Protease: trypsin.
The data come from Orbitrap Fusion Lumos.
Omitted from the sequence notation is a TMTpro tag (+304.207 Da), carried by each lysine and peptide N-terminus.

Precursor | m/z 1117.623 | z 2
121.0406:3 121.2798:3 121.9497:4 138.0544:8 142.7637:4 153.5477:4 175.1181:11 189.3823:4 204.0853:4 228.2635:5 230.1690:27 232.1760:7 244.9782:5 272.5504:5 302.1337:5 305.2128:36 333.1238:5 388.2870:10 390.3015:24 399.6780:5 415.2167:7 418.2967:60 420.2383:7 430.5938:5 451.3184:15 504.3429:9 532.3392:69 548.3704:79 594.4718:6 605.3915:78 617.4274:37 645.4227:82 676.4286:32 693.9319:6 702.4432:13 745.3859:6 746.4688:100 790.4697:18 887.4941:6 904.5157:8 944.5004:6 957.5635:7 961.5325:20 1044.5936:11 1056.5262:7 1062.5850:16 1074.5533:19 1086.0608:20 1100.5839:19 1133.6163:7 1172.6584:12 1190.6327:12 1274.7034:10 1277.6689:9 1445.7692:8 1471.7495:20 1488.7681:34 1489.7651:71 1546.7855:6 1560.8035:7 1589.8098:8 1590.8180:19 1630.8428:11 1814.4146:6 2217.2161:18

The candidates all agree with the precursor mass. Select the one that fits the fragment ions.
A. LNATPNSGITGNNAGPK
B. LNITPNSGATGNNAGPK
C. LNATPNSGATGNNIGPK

Answer: B

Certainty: secure
Identified fragments: 305.2128 = whole tag, 390.3015 = a1, 418.2967 = b1, 451.3184 = y1, 504.3429 = a2, 532.3392 = b2, 548.3704 = y2, 605.3915 = y3, 617.4274 = a3, 645.4227 = b3, 676.4286 = y4, 746.4688 = b4, 790.4697 = y5, 887.4941 = y6-NH3, 904.5157 = y6, 944.5004 = y7-NH3, 957.5635 = b6, 961.5325 = y7, 1044.5936 = b7, 1062.5850 = y8, 1133.6163 = y9, 1172.6584 = b9, 1190.6327 = y10, 1277.6689 = y11, 1471.7495 = y13-NH3, 1488.7681 = y13, 1589.8098 = y14